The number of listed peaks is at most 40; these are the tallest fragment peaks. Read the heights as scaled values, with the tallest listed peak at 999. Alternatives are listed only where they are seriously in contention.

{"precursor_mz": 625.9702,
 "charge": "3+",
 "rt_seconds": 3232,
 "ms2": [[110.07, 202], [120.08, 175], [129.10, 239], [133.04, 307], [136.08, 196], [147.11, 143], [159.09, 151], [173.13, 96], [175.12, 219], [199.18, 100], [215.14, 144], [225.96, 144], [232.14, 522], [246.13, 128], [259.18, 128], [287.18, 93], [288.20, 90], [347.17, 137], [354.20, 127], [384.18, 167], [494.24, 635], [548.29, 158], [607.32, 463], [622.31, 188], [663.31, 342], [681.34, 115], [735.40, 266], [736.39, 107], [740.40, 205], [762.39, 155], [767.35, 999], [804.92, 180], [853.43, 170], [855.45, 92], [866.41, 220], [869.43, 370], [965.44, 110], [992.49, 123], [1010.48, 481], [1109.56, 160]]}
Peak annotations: y1 175.12, y2 232.14, y3 347.17, y4 494.24, y5 607.32, y6 767.35, y6(2+) 384.18, y7 866.41, b5 622.31, b6 735.40, b9 1010.48, b10 1109.56, b9-H2O 992.49, imm(H) 110.07, imm(F) 120.08, imm(C(cam)) 133.04, imm(W) 159.09
Putative IDs:
#1 VWAHQIMSGVC(+57.02)LFDGR	99%
Formula: C83H126N24O22S2 | Theoretical neutral mass: 1874.8920 Da | Bond coverage: 9 of 15 | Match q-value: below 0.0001

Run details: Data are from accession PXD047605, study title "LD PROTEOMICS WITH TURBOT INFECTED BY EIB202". Biological source: Scophthalmus maximus. Recorded for this sample: material: liver lipid droplets; time: 48 hours post-injection; treatment: PBS injection (control). The enzyme used for digestion was trypsin. Note that the data were acquired on Q Exactive HF with HCD fragmentation.